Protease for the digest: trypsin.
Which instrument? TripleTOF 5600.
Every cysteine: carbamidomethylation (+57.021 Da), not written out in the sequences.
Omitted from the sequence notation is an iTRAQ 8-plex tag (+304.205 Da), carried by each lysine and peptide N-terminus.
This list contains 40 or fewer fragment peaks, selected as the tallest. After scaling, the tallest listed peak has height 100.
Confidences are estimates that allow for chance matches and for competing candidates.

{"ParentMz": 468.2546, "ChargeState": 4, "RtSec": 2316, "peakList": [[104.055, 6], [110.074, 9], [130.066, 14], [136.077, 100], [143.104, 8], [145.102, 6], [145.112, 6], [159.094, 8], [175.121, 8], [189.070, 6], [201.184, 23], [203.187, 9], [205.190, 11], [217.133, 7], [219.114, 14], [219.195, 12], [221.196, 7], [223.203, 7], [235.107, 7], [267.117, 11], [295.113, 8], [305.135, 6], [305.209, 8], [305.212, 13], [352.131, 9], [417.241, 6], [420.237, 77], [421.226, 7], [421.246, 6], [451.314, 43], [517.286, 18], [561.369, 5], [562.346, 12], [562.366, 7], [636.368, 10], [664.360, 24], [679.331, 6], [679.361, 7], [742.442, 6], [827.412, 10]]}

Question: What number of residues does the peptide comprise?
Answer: A total of 10 residues.

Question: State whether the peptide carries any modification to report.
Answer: No modification to report.

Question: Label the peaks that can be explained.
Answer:
| m/z | ion |
|---|---|
| 451.314 | y1 |
| 742.442 | y3 |
| 420.237 | b1 |
| 517.286 | b2 |
| 664.360 | b3 |
| 827.412 | b4 |
| 562.346 | y2-NH3 |
| 636.368 | a3 |
| 352.131 | internal YMG |
| 104.055 | imm M |
| 136.077 | imm Y |
| 305.209 | whole tag |

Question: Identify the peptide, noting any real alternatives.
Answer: DPFYMGLYQK
Confidence: high
Next best: nothing close

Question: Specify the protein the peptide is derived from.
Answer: Malic enzyme (ME2, A0ABI7XCF1), residues 215 to 224.

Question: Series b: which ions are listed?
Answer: b1, b2, b3 and b4.